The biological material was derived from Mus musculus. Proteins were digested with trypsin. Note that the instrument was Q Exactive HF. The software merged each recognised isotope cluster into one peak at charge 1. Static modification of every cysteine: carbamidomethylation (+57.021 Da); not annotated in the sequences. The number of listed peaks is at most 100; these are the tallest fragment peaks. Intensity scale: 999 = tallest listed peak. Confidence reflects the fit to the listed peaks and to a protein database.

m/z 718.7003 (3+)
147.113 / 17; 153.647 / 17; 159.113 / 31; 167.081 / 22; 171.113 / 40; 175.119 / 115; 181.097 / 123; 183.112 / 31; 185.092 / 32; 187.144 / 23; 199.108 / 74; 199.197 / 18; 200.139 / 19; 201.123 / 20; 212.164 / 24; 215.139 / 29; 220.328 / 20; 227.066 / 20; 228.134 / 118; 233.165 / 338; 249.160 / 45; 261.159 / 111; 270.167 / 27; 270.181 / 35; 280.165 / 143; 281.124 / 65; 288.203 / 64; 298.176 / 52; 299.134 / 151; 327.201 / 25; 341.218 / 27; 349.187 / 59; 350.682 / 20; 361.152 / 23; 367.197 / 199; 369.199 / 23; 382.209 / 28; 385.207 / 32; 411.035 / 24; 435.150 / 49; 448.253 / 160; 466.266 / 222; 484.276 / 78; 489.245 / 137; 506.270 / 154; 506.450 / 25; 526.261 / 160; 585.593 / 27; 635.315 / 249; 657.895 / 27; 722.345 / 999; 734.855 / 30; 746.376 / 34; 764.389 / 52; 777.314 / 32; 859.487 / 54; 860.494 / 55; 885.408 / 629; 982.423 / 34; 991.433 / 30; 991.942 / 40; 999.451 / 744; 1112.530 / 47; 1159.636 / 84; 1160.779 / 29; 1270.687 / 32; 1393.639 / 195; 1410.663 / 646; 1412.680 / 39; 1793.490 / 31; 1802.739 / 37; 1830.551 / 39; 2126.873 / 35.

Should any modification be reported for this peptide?
Yes. To report: dioxidation on W16.

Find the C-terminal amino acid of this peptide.
R, arginine.

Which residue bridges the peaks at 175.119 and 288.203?
The interval measures 113.084 and matches leucine or isoleucine (L/I), residue mass 113.084.

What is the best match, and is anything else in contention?
1. LFPTVSVPSNLNYSEW(diox)LR	probable

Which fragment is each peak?
167.081 (internal PS-H2O) | 171.113 (internal PT-CO) | 175.119 (y1) | 181.097 (internal PT-H2O) | 183.112 (internal TV-H2O) | 185.092 (internal PS) | 199.108 (internal PT) | 200.139 (internal NL-CO) | 201.123 (internal TV) | 228.134 (internal NL) | 233.165 (a2) | 261.159 (b2) | 280.165 (internal PTV-H2O) | 281.124 (internal PSN-H2O) | 288.203 (y2) | 298.176 (internal PTV) | 299.134 (internal PSN) | 385.207 (internal PTVS) | 435.150 (internal SEW(diox)) | 484.276 (internal PTVSV) | 489.245 (y3-NH3) | 506.270 (y3) | 526.261 (internal PSNLN) | 635.315 (y4) | 722.345 (y5) | 885.408 (y6) | 982.423 (y7-NH3) | 999.451 (y7) | 1112.530 (y8) | 1393.639 (y11-NH3) | 1410.663 (y11)